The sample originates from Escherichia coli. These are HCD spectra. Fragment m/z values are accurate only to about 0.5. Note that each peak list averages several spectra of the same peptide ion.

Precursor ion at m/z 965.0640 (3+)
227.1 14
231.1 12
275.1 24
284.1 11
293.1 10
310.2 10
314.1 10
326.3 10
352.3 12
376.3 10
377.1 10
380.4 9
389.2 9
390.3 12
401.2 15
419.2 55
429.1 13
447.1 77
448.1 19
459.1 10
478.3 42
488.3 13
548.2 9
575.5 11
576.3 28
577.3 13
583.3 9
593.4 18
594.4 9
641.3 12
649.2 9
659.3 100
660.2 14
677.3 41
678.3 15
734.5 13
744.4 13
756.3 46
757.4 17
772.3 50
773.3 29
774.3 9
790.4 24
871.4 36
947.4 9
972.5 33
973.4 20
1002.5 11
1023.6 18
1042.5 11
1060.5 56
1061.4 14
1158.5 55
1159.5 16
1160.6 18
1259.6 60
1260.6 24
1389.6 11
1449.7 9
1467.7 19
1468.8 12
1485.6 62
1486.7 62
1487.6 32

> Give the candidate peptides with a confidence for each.
E[Glu->pyro-Glu]DGYETIMVNC[Carbamidomethyl]NPETVSTDYDTSDR 0.99

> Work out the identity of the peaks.
227.1 → b_2
284.1 → b_3
419.2 → a_4
429.1 → b_4-H2O
447.1 → b_4
448.1 → b_4 isotope
478.3 → y_4
548.2 → a_5
576.3 → b_5
577.3 → b_5 isotope
593.4 → y_5
594.4 → y_5 isotope
659.3 → b_6-H2O
660.2 → b_6-H2O isotope
677.3 → b_6
678.3 → b_6 isotope
734.5 → y_13-H2O(2+)
744.4 → b_13-H2O(2+)
756.3 → y_6
757.4 → y_6 isotope
772.3 → b_7-H2O
773.3 → b_7-H2O isotope
790.4 → b_7
871.4 → y_7
972.5 → y_8
973.4 → y_8 isotope
1002.5 → b_9-H2O
1060.5 → b_19-H2O(2+)
1158.5 → y_10
1259.6 → y_11
1260.6 → y_11 isotope
1485.6 → y_13
1486.7 → y_13 isotope

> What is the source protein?
Carbamoyl phosphate synthase large chain (carB, P00968), residues 591 to 615.